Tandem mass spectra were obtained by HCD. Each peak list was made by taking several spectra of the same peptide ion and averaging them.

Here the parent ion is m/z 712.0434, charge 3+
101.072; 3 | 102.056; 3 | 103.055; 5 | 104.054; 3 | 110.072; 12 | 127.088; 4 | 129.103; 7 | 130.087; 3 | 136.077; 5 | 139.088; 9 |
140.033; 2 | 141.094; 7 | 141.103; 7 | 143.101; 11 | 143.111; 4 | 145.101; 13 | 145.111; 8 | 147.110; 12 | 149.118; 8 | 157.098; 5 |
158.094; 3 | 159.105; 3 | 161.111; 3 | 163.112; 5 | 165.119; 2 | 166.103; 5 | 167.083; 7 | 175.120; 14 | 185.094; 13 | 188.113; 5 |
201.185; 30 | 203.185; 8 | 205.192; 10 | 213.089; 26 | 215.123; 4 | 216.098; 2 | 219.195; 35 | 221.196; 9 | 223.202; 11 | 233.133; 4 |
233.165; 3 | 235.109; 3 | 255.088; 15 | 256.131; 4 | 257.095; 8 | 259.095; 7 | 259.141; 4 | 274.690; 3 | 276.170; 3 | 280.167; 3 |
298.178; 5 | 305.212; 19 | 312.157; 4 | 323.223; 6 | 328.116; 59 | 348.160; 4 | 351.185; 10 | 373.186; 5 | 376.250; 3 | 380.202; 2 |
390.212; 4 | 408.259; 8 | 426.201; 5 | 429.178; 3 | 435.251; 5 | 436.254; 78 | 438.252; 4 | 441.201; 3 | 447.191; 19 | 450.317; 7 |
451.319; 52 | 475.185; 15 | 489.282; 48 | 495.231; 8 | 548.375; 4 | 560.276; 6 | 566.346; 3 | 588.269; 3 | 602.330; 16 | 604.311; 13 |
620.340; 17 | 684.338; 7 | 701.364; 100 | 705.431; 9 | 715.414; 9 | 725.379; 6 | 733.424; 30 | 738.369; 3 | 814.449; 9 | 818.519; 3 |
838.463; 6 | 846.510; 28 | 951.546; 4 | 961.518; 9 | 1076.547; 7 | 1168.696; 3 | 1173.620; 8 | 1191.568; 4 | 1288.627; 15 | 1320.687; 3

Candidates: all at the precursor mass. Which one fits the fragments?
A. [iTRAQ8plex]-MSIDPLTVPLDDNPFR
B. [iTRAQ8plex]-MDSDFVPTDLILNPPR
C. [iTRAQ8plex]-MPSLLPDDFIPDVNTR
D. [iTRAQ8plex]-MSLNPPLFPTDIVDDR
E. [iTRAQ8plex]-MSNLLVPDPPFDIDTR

Option C: [iTRAQ8plex]-MPSLLPDDFIPDVNTR.

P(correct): 99%
Peak identities: 175.120 y1, 276.170 y2, 390.212 y3, 489.282 y4, 604.311 y5, 701.364 y6, 351.185 y6(2+), 814.449 y7, 961.518 y8, 1076.547 y9, 1191.568 y10, 1288.627 y11, 436.254 b1, 620.340 b3, 733.424 b4, 846.510 b5, 1173.620 b8, 1320.687 b9, 158.094 y1-NH3, 259.141 y2-NH3, 373.186 y3-NH3, 684.338 y6-NH3, 602.330 b3-H2O, 715.414 b4-H2O, 408.259 a1, 705.431 a4, 818.519 a5, 157.098 int(PS-CO), 167.083 int(PS-H2O), 185.094 int(PS), 213.089 int(PD), 216.098 int(NT), 280.167 int(PSL-H2O), 298.178 int(PSL), 312.157 int(PDV), 328.116 int(PDD), 426.201 int(PDVN), 441.201 int(LPDD), 475.185 int(PDDF), 588.269 int(PDDFI), 104.054 imm(M), 305.212 intact tag